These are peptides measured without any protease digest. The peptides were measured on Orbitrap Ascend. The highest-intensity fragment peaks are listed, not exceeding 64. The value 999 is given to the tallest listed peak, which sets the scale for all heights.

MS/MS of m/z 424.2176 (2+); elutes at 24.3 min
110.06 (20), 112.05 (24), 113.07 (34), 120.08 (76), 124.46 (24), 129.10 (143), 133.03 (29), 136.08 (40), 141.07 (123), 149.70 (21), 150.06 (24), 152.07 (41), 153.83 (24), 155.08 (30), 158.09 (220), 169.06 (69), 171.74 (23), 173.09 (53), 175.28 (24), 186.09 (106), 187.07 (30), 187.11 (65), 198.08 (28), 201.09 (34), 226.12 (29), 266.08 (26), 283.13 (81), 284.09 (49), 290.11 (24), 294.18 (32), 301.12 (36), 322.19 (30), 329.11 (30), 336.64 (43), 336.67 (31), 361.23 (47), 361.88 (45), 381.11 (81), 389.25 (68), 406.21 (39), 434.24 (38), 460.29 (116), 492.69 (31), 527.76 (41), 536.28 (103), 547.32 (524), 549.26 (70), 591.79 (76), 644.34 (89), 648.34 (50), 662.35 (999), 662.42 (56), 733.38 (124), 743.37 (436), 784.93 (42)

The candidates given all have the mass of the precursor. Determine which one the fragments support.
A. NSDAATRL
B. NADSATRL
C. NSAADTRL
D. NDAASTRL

It is B, NADSATRL. Matching b and y ions: 3 for A, 7 for B, 2 for C and 4 for D.

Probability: 99%
Ions assigned: 662.35 (y6); 547.32 (y5); 158.09 (a2); 733.38 (y7); 460.29 (y4); 186.09 (b2); 644.34 (y6-18); 169.06 (b2-17); 389.25 (y3); 173.09 (AT internal); 284.09 (b3-17); 301.12 (b3); 155.08 (AT-18 internal); 187.07 (AD internal)